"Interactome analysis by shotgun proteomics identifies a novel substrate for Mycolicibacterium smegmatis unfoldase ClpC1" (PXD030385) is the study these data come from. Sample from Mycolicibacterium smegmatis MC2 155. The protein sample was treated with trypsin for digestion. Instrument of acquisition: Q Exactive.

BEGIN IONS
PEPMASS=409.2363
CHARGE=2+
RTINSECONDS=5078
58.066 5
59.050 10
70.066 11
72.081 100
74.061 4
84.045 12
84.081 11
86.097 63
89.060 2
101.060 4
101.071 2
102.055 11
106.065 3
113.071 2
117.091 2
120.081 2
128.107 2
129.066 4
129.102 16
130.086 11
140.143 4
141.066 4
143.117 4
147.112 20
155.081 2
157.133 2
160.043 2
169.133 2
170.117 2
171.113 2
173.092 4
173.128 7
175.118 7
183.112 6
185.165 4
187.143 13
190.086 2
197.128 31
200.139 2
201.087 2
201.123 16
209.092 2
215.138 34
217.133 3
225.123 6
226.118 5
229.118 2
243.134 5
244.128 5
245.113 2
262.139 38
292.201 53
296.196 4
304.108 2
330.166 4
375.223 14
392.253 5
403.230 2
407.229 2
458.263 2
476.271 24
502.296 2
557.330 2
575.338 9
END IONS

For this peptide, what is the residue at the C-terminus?
K (lysine).

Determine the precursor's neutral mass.
816.458 Da, calculated as (m/z − 1.00728) × 2.

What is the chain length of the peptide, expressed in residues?
It contains 7 residues.

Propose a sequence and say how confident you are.
ELVTLDK
Estimated probability: 99%

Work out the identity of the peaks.
147.112 y1, 262.139 y2, 375.223 y3, 476.271 y4, 575.338 y5, 243.134 b2, 129.102 y1-H2O, 130.086 y1-NH3, 244.128 y2-H2O, 245.113 y2-NH3, 458.263 y4-H2O, 557.330 y5-H2O, 225.123 b2-H2O, 102.055 a1, 215.138 a2, 173.128 internal VT-CO, 183.112 internal VT-H2O, 201.123 internal VT, 229.118 internal LD, 330.166 internal TLD, 72.081 immonium V, 74.061 immonium T, 84.045 immonium E-H2O, 84.081 immonium K-NH3, 86.097 immonium L/I

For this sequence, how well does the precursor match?
The deviation from the calculated m/z of 409.2369 is -1.5 ppm.

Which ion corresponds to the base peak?
The peak at m/z 72.081 is assigned to immonium V, which represents the immonium ion of valine.